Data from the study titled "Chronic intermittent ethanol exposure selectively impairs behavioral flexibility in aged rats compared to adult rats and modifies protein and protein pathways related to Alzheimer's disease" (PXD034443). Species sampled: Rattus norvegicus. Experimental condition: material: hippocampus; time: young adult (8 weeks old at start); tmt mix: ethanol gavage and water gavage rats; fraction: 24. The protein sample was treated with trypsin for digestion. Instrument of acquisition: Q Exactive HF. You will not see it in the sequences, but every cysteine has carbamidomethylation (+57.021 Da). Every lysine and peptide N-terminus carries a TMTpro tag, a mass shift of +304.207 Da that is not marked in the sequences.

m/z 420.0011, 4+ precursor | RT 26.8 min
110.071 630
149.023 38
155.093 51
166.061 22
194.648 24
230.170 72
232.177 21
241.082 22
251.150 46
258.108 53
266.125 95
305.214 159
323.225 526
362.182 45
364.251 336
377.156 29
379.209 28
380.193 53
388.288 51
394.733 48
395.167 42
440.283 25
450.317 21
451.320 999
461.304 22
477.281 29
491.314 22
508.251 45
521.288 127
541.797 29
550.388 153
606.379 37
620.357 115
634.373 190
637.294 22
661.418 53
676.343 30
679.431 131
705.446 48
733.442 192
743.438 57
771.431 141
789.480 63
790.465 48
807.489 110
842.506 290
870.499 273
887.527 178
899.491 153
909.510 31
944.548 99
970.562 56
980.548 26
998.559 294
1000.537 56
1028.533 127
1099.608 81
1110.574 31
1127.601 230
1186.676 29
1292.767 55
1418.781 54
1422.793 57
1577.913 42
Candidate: VSELHQEVK
Confidence: secure, 99%
Alternative assignments: none close
Calculated mass: 1675.9754 Da
Mass error: -0.1 ppm
Intensity explained: 63%
Backbone bonds with an ion: 7 of 8
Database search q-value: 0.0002
Protein: Protein kinase C and casein kinase substrate in neurons protein 1 (Pacsin1, Q9Z0W5)
Protein positions: 91-99
Organism: Rattus norvegicus
Precursor neutral mass: 1675.975 Da
Identified fragments: 451.320: y1 | 110.071: imm. H | 998.559: b6 | 842.506: a5 | 870.499: b5 | 1127.601: b7 | 733.442: b4 | 305.214: whole tag | 550.388: y2 | 679.431: y3 | 620.357: b3 | 807.489: y4 | 944.548: y5 | 266.125: HQ internal | 1099.608: a7 | 789.480: y4-18 | 970.562: a6 | 380.193: ELH internal | 258.108: QE internal | 661.418: y3-18 | 705.446: a4 | 790.465: y4-17 | 251.150: LH internal | 362.182: ELH-18 internal | 508.251: ELHQ internal | 395.167: HQE internal | 1110.574: b7-17 | 377.156: HQE-18 internal | 1186.676: y7 | 379.209: LHQ internal | 980.548: b6-18 | 491.314: b2